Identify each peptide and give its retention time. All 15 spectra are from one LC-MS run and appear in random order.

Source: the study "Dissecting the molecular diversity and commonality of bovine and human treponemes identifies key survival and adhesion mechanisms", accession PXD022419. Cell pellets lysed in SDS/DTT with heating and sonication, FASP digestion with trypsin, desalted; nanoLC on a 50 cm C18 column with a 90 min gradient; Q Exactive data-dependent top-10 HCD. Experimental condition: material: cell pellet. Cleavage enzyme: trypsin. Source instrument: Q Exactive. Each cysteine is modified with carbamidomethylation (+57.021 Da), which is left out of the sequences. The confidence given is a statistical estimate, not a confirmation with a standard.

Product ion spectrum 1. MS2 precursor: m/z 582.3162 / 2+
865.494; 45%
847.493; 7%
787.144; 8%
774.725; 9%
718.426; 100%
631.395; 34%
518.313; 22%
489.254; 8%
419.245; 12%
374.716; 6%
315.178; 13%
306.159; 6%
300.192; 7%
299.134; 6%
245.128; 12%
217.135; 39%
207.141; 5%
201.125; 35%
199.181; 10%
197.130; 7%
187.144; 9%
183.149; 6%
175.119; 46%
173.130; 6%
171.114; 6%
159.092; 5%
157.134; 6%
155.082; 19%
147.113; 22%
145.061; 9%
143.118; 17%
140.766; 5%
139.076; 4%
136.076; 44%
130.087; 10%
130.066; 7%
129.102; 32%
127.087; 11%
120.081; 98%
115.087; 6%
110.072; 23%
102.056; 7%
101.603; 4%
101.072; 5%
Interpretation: SGGPFSLVLMR [99%]
What each peak is: 120.081 imm F, 127.087 int GP-CO, 145.061 b2, 155.082 int GP, 173.130 int SL-CO, 175.119 y1, 201.125 int SL, 217.135 int PF-CO, 245.128 int PF, 299.134 b4, 300.192 int SLV, 306.159 y2, 419.245 y3, 518.313 y4, 631.395 y5, 718.426 y6, 847.493 y7-H2O, 865.494 y7
RT (min): 63.2

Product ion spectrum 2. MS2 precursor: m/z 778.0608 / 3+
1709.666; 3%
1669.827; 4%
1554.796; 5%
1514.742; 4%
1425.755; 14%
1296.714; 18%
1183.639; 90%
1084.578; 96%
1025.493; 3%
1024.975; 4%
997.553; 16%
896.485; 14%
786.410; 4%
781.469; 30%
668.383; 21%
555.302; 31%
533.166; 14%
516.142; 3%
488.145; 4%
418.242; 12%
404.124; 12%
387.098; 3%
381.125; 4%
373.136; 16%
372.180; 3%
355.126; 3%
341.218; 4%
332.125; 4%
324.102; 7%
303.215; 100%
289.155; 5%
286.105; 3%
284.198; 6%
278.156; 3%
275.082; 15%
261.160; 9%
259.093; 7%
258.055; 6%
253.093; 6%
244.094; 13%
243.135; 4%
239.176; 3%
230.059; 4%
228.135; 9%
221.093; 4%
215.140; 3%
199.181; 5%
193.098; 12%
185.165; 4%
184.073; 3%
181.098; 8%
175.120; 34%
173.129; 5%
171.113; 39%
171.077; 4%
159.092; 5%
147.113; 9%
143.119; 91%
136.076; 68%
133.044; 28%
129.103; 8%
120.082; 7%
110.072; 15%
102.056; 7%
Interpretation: GILGYCNEEIVSTDIIHDKR [99%]
What each peak is: 102.056 imm E, 110.072 imm H, 133.044 imm C(cam), 136.076 imm Y, 143.119 a2, 171.113 b2, 175.120 y1, 193.098 int GY-CO, 215.140 int EI-CO, 221.093 int GY, 243.135 int EI, 244.094 int NE, 253.093 int HD, 259.093 int EE, 275.082 int CN, 278.156 y4++, 284.198 b3, 303.215 y2, 324.102 int YC, 341.218 b4, 355.126 int NEE-H2O, 372.180 int EEI, 373.136 int NEE, 381.125 int GYC, 404.124 int CNE, 418.242 y3, 533.166 int CNEE, 555.302 y4, 668.383 y5, 781.469 y6, 896.485 y7, 997.553 y8, 1024.975 y17++, 1084.578 y9, 1183.639 y10, 1296.714 y11, 1425.755 y12, 1554.796 y13
RT (min): 51.4

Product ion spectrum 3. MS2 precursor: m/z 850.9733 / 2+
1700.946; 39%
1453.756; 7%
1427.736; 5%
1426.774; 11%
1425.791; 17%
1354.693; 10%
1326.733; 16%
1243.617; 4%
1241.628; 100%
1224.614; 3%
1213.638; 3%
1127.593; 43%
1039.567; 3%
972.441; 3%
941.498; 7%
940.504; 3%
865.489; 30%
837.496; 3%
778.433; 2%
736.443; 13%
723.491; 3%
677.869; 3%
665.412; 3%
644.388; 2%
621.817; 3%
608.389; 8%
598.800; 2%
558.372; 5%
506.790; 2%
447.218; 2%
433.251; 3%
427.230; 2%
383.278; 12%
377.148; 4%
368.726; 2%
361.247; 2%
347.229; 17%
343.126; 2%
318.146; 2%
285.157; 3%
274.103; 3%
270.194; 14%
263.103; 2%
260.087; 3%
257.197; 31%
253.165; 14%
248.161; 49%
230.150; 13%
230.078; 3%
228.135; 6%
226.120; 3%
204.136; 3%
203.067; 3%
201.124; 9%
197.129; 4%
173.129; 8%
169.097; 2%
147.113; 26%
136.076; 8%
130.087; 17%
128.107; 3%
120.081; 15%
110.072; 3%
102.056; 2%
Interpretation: IRIPQGAEFDNIVTK [99%]
What each peak is: 102.056 imm E, 120.081 imm F, 130.087 y1-NH3, 147.113 y1, 173.129 int VT-CO, 201.124 int VT, 226.120 int PQ, 228.135 int NI, 230.078 int DN, 230.150 y2-H2O, 248.161 y2, 253.165 b2-NH3, 263.103 int FD, 270.194 b2, 347.229 y3, 368.726 b7++, 377.148 int FDN, 383.278 b3, 433.251 b8++, 506.790 b9++, 608.389 b5, 665.412 b6, 677.869 b12++, 736.443 b7, 837.496 a8, 865.489 b8, 1127.593 b10, 1213.638 a11, 1224.614 b11-NH3, 1241.628 b11, 1354.693 b12, 1700.946 precursor
RT (min): 48.7

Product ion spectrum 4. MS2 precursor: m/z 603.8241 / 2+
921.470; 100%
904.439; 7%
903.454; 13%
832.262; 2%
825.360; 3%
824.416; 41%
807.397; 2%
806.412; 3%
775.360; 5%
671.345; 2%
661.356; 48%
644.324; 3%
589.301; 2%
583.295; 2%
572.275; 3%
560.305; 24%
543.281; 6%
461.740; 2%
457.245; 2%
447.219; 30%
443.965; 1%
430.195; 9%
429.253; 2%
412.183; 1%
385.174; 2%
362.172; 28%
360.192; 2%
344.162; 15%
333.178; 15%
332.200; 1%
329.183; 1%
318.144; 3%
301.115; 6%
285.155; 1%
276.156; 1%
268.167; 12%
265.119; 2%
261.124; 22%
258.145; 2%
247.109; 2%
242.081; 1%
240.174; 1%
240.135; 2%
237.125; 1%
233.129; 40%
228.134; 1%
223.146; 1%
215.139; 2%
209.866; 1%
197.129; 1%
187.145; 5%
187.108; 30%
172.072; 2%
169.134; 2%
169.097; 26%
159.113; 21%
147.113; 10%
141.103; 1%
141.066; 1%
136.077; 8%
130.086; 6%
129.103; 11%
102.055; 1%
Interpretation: VSVPYTLNGEK [99%]
What each peak is: 102.055 imm E, 129.103 y1-H2O, 130.086 y1-NH3, 136.077 imm Y, 147.113 y1, 159.113 a2, 169.097 b2-H2O, 169.134 int VP-CO, 172.072 int NG, 187.108 b2, 187.145 int TL-CO, 197.129 int VP, 215.139 int TL, 228.134 int LN, 233.129 int PY-CO, 237.125 int YT-CO, 247.109 int YT-H2O, 258.145 y2-H2O, 261.124 int PY, 265.119 int YT, 268.167 b3-H2O, 276.156 y2, 285.155 int LNG, 301.115 int NGE, 329.183 int TLN, 333.178 y3, 344.162 int PYT-H2O, 360.192 int VPY, 362.172 int PYT, 430.195 y4-NH3, 447.219 y4, 543.281 y5-NH3, 560.305 y5, 589.301 int PYTLN, 644.324 y6-NH3, 661.356 y6, 806.412 y7-H2O, 807.397 y7-NH3, 824.416 y7, 903.454 y8-H2O, 904.439 y8-NH3, 921.470 y8
RT (min): 40.3

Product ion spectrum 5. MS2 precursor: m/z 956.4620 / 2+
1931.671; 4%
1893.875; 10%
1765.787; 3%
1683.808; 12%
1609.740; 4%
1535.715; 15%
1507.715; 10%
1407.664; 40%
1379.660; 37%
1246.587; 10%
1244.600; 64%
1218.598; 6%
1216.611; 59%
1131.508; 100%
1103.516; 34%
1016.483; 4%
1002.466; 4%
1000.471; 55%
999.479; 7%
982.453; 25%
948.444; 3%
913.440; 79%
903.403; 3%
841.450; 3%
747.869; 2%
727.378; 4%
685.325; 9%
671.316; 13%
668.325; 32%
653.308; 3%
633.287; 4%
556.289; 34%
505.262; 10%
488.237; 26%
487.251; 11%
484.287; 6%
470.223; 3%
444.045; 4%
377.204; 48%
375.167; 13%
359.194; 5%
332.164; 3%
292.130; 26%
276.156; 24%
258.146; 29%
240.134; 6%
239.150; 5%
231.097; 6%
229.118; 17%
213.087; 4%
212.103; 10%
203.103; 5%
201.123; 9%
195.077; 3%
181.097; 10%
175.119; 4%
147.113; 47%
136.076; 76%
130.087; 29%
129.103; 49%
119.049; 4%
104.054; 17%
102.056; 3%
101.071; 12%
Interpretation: VEVRNEADSMIYQTEK [99%]
What each peak is: 101.071 imm Q, 102.056 imm E, 104.054 imm M, 129.103 y1-H2O, 130.087 y1-NH3, 136.076 imm Y, 147.113 y1, 201.123 a2, 203.103 int TE-CO, 213.087 int TE-H2O, 229.118 b2, 231.097 int TE, 258.146 y2-H2O, 276.156 y2, 292.130 int YQ, 332.164 int SMI, 359.194 y3-H2O, 377.204 y3, 484.287 b4, 487.251 y4-H2O, 488.237 y4-NH3, 505.262 y4, 668.325 y5, 727.378 b6, 913.440 b8, 982.453 b9-H2O, 999.479 y8, 1000.471 b9, 1103.516 a10, 1131.508 b10, 1244.600 b11, 1379.660 a12, 1407.664 b12, 1507.715 a13, 1535.715 b13, 1683.808 y14, 1765.787 b15
RT (min): 38.3

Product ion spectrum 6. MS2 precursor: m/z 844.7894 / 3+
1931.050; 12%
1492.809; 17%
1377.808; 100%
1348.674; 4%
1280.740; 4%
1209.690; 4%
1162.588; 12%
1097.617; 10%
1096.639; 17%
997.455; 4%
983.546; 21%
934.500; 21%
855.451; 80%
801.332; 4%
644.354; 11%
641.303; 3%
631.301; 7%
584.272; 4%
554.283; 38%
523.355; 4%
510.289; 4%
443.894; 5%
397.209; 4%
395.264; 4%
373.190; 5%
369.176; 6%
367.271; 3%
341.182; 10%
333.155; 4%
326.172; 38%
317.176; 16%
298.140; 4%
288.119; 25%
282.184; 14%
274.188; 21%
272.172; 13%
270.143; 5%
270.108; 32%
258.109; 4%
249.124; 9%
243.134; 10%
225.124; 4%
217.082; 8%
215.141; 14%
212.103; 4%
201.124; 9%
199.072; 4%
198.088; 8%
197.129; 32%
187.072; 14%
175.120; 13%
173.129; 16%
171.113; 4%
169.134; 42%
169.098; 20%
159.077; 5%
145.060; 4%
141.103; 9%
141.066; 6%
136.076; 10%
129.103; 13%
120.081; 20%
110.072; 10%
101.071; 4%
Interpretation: ADTVGSAPVELDPALLKPNPFQPR [99%]
What each peak is: 101.071 imm Q, 120.081 imm F, 141.103 int AP-CO, 145.060 int GS, 159.077 a2, 169.098 int AP, 169.134 int PV-CO, 173.129 int TV-CO, 175.120 y1, 187.072 b2, 197.129 int PV, 199.072 int DT-H2O, 201.124 int TV, 212.103 int PN, 215.141 int EL-CO, 217.082 int DT, 225.124 int EL-H2O, 243.134 int EL, 270.108 b3-H2O, 272.172 y2, 282.184 int PAL, 288.119 b3, 326.172 int PVE, 369.176 b4-H2O, 373.190 int PFQ, 395.264 int PALL, 397.209 int APVE, 554.283 int PVELD, 584.272 b7-H2O, 644.354 y5, 855.451 y7, 983.546 y8, 1096.639 y9, 1280.740 y11, 1377.808 y12, 1492.809 y13, 1931.050 y17
RT (min): 62.6

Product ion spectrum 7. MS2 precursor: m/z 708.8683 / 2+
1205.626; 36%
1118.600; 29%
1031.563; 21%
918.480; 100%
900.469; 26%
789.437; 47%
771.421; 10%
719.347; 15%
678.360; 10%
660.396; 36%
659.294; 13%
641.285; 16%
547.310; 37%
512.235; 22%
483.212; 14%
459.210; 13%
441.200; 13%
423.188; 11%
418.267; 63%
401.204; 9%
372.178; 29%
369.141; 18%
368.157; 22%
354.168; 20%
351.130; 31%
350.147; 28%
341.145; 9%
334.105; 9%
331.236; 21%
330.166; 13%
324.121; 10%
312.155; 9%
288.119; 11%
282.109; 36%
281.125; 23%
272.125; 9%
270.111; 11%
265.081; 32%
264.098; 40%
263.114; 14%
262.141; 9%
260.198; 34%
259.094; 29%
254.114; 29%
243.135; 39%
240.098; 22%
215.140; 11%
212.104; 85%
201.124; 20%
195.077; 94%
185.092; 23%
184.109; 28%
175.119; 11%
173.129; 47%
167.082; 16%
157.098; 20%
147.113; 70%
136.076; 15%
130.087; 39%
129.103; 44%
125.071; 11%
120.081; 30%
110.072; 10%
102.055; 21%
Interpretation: NPSSIEELESAIK [99%]
What each peak is: 102.055 imm E, 129.103 y1-H2O, 130.087 y1-NH3, 147.113 y1, 157.098 int PS-CO, 167.082 int PS-H2O, 173.129 int SI-CO, 184.109 a2, 185.092 int PS, 195.077 b2-NH3, 201.124 int SI, 212.104 b2, 215.140 int IE-CO, 243.135 int IE, 254.114 int PSS-H2O, 259.094 int EE, 260.198 y2, 270.111 int ESA-H2O, 272.125 int PSS, 281.125 b3-H2O, 282.109 b3-NH3, 288.119 int ESA, 312.155 int SIE-H2O, 330.166 int SIE, 331.236 y3, 354.168 int IEE-H2O, 368.157 b4-H2O, 369.141 b4-NH3, 372.178 int IEE, 401.204 int LESA, 418.267 y4, 459.210 int SIEE, 547.310 y5, 660.396 y6, 771.421 y7-H2O, 789.437 y7, 900.469 y8-H2O, 918.480 y8, 1031.563 y9, 1118.600 y10, 1205.626 y11
RT (min): 55.3

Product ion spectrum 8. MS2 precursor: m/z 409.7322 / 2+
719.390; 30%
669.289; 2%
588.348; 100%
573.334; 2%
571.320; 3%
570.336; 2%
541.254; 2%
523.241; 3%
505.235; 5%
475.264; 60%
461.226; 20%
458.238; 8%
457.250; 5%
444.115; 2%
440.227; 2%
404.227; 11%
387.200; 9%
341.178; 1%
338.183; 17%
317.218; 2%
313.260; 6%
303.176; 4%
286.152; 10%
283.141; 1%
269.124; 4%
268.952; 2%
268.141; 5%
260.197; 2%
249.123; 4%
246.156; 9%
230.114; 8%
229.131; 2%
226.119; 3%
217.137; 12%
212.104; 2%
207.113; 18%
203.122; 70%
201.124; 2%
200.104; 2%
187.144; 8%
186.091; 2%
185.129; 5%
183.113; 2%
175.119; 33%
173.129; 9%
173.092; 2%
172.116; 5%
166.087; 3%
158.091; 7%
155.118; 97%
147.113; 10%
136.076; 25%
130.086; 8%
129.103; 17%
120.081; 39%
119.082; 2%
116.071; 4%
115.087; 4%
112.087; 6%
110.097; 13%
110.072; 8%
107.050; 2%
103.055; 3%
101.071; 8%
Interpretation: VMIATQR [99%]
What each peak is: 101.071 imm Q, 112.087 imm R-NH3, 158.091 y1-NH3, 173.092 int AT, 175.119 y1, 185.129 int IA, 203.122 a2, 212.104 int TQ-H2O, 229.131 y4-H2O++, 230.114 int TQ, 286.152 y2-NH3, 303.176 y2, 387.200 y3-NH3, 404.227 y3, 457.250 y4-H2O, 458.238 y4-NH3, 475.264 y4, 570.336 y5-H2O, 571.320 y5-NH3, 588.348 y5, 719.390 y6
RT (min): 23.3

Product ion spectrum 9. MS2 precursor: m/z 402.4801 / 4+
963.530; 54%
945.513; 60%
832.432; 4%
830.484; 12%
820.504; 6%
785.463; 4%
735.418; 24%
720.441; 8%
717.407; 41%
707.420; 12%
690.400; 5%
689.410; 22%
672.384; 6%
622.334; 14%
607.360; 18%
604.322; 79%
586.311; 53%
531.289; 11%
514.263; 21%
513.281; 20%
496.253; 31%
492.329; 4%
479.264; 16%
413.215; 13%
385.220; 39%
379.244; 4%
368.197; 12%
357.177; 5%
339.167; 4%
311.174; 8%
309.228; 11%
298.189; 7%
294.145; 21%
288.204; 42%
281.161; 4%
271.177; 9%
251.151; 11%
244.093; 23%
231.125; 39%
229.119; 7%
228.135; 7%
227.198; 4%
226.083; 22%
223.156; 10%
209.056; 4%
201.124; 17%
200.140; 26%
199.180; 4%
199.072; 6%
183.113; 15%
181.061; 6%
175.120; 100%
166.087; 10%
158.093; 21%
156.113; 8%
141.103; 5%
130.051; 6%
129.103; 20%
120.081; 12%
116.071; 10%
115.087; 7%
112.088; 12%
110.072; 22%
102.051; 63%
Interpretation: ENIKHIIDIENIR [99%]
What each peak is: 110.072 imm H, 112.088 imm R-NH3, 158.093 y1-NH3, 175.120 y1, 200.140 int NI-CO, 201.124 int ID-CO, 223.156 int HI-CO, 226.083 b2-H2O, 228.135 int NI, 229.119 int ID, 244.093 b2, 251.151 int HI, 271.177 y2-NH3, 288.204 y2, 339.167 b3-H2O, 357.177 b3, 379.244 int IKH, 385.220 y3-NH3, 479.264 int HIID, 492.329 int IKHI, 513.281 y4-H2O, 514.263 y4-NH3, 531.289 y4, 604.322 b5-H2O, 622.334 b5, 707.420 a6, 717.407 b6-H2O, 735.418 b6, 830.484 b7-H2O, 945.513 b8-H2O, 963.530 b8
RT (min): 43.9

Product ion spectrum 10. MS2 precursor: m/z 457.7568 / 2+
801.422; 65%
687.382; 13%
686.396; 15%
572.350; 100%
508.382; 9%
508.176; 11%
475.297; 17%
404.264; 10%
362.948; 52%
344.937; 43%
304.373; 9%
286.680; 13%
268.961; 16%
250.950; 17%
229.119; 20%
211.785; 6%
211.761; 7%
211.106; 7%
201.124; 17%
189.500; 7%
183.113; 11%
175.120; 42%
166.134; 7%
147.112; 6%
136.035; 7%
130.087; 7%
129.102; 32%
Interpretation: IDNPATKR [99%]
What each peak is: 175.120 y1, 201.124 a2, 211.106 b2-H2O, 229.119 b2, 286.680 y5++, 404.264 y3, 475.297 y4, 572.350 y5, 686.396 y6, 801.422 y7
RT (min): 15.8

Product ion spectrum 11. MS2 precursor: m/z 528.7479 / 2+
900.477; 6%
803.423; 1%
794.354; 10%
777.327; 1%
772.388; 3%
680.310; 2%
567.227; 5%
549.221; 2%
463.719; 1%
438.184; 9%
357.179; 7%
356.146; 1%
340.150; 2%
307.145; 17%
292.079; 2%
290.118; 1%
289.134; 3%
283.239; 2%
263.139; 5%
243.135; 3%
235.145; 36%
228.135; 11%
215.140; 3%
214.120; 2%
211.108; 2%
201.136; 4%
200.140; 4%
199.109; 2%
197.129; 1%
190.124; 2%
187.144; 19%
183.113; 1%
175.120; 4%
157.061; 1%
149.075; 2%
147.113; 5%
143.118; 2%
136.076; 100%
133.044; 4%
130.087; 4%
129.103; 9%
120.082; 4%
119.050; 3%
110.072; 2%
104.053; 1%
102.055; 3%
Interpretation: YVNLEMCK [99%]
What each peak is: 102.055 imm E, 104.053 imm M, 129.103 y1-H2O, 130.087 y1-NH3, 133.044 imm C(cam), 136.076 imm Y, 147.113 y1, 200.140 int NL-CO, 214.120 int VN, 215.140 int LE-CO, 228.135 int NL, 235.145 a2, 243.135 int LE, 263.139 b2, 289.134 y2-H2O, 290.118 y2-NH3, 292.079 int MC, 307.145 y2, 357.179 int NLE, 438.184 y3, 549.221 y4-H2O, 567.227 y4, 680.310 y5, 777.327 y6-NH3, 794.354 y6
RT (min): 36.0

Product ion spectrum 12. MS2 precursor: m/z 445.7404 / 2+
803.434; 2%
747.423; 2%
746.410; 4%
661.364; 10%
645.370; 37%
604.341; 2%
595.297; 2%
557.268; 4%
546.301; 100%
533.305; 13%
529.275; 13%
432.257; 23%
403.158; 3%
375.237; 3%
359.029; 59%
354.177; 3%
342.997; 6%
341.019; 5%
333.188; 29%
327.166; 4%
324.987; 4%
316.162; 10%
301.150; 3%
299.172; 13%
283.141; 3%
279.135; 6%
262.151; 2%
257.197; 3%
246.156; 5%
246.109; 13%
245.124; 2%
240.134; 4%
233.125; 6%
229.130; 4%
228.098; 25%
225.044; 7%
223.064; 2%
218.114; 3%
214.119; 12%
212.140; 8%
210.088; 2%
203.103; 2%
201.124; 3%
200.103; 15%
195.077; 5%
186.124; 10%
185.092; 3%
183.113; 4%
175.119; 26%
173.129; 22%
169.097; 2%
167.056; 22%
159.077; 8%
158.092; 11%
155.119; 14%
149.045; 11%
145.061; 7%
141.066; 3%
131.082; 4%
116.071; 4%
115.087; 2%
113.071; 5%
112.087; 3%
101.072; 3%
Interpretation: SGTVNVSAR [99%]
What each peak is: 112.087 imm R-NH3, 131.082 int GT-CO, 141.066 int GT-H2O, 145.061 b2, 158.092 y1-NH3, 159.077 int GT, 173.129 int TV-CO, 175.119 y1, 183.113 int TV-H2O, 186.124 int VN-CO, 201.124 int TV, 214.119 int VN, 218.114 a3, 228.098 b3-H2O, 229.130 y2-NH3, 246.109 b3, 246.156 y2, 283.141 int NVS-H2O, 301.150 int NVS, 316.162 y3-NH3, 327.166 b4-H2O, 333.188 y3, 432.257 y4, 529.275 y5-NH3, 546.301 y5, 645.370 y6, 746.410 y7, 803.434 y8
Probably mixed in: ETGAGTLSR/2 at m/z 446.23, with 262.151 y2, 375.237 y3, 533.305 y5, 604.341 y6, 661.364 y7
RT (min): 18.4

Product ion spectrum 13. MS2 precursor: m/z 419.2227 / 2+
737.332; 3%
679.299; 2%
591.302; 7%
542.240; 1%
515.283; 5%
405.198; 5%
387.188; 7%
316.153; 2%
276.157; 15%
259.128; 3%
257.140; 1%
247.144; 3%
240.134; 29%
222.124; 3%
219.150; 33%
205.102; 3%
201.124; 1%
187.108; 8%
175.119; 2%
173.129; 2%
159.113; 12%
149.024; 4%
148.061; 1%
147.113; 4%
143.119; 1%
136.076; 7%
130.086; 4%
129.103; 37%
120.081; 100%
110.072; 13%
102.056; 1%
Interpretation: FVSVEKE [98%]
What each peak is: 102.056 imm E, 120.081 imm F, 148.061 y1, 159.113 int VS-CO, 187.108 int VS, 219.150 a2, 247.144 b2, 259.128 y2-NH3, 276.157 y2, 316.153 int SVE, 387.188 y3-H2O, 405.198 y3, 591.302 y5
RT (min): 25.0

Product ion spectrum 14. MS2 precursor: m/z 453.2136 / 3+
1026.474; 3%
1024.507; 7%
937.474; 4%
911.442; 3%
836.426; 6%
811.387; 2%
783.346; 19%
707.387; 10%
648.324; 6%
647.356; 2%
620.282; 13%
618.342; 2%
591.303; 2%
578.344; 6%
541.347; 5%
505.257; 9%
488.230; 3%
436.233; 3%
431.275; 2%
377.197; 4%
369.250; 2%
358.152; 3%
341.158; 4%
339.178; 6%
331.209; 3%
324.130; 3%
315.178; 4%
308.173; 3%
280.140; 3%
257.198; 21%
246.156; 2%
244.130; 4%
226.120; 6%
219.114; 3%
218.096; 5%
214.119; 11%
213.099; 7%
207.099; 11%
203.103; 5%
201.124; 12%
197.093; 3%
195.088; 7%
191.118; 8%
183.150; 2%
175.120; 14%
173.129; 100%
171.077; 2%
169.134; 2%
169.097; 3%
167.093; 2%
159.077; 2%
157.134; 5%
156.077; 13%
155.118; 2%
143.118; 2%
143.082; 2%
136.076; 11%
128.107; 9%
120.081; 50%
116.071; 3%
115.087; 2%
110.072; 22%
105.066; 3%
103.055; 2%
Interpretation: SLMDKYDQMAR [99%]
What each peak is: 136.076 imm Y, 173.129 a2, 175.120 y1, 201.124 b2, 246.156 y2, 377.197 y3, 488.230 y4-NH3, 505.257 y4, 620.282 y5, 783.346 y6, 911.442 y7, 1026.474 y8
Probably mixed in: FALSTEEFQKR/3 at m/z 452.57, with 219.114 b2, 431.275 y3, 578.344 y4, 707.387 y5, 836.426 y6, 937.474 y7, 1024.507 y8
RT (min): 40.0

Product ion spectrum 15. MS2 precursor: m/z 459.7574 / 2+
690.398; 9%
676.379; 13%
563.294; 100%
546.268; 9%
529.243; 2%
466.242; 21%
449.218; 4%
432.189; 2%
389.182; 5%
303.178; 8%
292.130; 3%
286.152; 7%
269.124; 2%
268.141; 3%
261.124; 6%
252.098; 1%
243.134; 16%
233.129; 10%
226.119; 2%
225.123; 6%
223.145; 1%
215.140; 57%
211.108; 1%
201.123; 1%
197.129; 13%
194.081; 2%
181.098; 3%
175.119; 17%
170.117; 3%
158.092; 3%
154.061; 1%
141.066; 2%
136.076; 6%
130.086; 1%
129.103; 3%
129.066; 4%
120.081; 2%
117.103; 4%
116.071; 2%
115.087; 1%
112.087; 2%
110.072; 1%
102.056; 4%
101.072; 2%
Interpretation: ELLPYQR [99%]
What each peak is: 101.072 imm Q, 102.056 a1, 112.087 imm R-NH3, 136.076 imm Y, 158.092 y1-NH3, 175.119 y1, 215.140 a2, 225.123 b2-H2O, 233.129 int PY-CO, 243.134 b2, 261.124 int PY, 286.152 y2-NH3, 292.130 int YQ, 303.178 y2, 389.182 int PYQ, 449.218 y3-NH3, 466.242 y3, 546.268 y4-NH3, 563.294 y4, 676.379 y5
RT (min): 37.5